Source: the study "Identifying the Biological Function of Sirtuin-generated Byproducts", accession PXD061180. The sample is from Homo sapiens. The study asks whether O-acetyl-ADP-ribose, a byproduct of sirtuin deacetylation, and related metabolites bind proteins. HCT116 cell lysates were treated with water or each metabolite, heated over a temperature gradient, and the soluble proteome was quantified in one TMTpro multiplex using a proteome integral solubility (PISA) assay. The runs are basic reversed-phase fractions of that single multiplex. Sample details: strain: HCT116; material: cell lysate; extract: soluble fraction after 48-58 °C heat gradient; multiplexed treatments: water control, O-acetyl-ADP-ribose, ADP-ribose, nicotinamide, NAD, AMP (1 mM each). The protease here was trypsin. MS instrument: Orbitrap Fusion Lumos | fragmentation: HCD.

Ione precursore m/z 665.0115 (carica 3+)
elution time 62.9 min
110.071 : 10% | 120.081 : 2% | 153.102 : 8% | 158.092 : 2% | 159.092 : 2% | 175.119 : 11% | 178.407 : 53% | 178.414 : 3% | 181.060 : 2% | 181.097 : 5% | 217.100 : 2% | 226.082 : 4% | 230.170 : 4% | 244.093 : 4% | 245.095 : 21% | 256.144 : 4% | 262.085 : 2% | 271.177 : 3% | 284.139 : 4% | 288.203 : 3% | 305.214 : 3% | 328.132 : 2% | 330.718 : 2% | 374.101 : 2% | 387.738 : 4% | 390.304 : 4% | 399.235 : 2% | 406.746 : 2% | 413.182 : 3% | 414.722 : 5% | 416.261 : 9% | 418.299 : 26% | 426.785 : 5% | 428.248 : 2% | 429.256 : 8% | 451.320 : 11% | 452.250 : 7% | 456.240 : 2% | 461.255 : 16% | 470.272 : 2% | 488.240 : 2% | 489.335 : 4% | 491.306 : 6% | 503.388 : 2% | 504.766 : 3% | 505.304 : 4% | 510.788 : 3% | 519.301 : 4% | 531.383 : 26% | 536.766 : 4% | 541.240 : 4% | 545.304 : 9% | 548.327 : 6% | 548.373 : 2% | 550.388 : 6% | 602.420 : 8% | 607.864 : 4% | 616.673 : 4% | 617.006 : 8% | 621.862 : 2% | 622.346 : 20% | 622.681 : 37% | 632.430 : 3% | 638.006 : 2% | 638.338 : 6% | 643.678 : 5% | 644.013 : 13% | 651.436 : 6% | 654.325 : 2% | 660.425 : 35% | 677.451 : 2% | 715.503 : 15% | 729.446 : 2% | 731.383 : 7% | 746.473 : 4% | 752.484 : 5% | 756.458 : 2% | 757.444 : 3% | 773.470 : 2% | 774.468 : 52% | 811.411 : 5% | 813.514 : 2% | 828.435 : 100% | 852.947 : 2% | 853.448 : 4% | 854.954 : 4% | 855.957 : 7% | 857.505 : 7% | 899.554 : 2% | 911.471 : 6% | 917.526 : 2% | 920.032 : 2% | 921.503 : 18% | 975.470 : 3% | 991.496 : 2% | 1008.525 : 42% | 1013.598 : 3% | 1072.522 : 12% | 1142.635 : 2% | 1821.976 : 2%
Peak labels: 828.435: y6 | 774.468: b4 | 1008.525: y8-CH4SO | 660.425: b3 | 531.383: b2 | 418.299: b1 | 245.095: internal-M(+15.99)P | 921.503: b5 | 1072.522: y8 | 175.119: y1 | 545.304: y4 | 416.261: y3 | 731.383: y5 | 857.505: b5-CH4SO | 911.471: y7-CH4SO | 414.722: y6(2+) | 643.678: parent-CH4SO(3+) | 811.411: y6-NH3 | 226.082: internal-EN-H2O | 746.473: a4 | 390.304: a1 | 284.139: internal-PW | 536.766: y8(2+) | 256.144: internal-PW-CO | 541.240: internal-PWEQ | 244.093: internal-EN | 757.444: b4-NH3 | 975.470: y7 | 413.182: internal-PWE | 305.214: whole tag | 288.203: y2 | 271.177: y2-NH3 | 504.766: y8-CH4SO(2+) | 632.430: a3 | 456.240: y7-CH4SO(2+) | 158.092: y1-NH3 | 217.100: internal-M(+15.99)P-CO | 262.085: internal-NM(+15.99) | 488.240: y7(2+) | 756.458: b4-H2O | 503.388: a2 | 654.325: internal-PWEQI | 399.235: y3-NH3 | 159.092: Imm-W
Candidate: (+304.21)-LLENM(+15.99)PM(+15.99)PWEQIR (confident)
PTMs: a TMTpro tag on the N-terminus, oxidation on M5 and oxidation on M7
Precursor mass error: -0.3 ppm
Share of listed intensity explained: 57%
Backbone bonds with an ion: 12 of 12
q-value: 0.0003
Protein match: Pre-mRNA-processing-splicing factor 8 (PRPF8, Q6P2Q9)
Position in protein: 102-114
Order taken from the database: none